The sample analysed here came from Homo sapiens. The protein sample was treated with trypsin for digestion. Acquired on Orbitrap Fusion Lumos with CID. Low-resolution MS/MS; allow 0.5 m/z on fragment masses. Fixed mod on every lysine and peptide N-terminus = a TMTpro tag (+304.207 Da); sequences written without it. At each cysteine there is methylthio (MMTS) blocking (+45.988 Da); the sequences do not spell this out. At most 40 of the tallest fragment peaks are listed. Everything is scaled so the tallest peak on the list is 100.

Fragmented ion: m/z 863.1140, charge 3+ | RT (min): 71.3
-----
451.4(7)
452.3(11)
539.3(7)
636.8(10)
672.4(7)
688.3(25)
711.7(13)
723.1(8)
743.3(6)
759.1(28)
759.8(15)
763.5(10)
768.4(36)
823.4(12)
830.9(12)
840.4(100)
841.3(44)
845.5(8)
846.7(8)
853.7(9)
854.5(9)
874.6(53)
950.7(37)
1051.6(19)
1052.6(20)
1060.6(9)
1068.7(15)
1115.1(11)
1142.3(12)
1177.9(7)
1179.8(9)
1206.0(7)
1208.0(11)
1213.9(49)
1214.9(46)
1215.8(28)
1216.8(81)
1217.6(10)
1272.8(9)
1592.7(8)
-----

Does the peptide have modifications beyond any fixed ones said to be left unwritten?
No reportable modification.

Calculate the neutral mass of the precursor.
With 1.00728 as the proton mass, (m/z − 1.00728) × 3 = 2586.320 Da.

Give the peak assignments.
[(452.3, "b(1)"), (539.3, "b(2)"), (636.8, "y(9) 2+"), (672.4, "y(10) 2+"), (688.3, "b(3)"), (723.1, "y(11) 2+"), (743.3, "y(7)"), (823.4, "y(8)-NH3"), (840.4, "y(8)"), (841.3, "y(8) isotope"), (853.7, "y(13) 2+"), (874.6, "b(10) 2+"), (950.7, "y(15) 2+"), (1068.7, "y(17) 2+"), (1115.1, "b(15) 2+"), (1272.8, "y(9)")]

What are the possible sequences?
FSCPPNFTAKPPASESPR
Match confidence: 0.99
Runners-up: none in contention

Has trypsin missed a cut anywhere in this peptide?
There are none.

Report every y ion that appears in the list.
y7, y8, y9, y10, y11, y13, y15 and y17.

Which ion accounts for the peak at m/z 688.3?
The ion at m/z 688.3 is b(3), corresponding to the first 3 residues (FSC), charge 1+.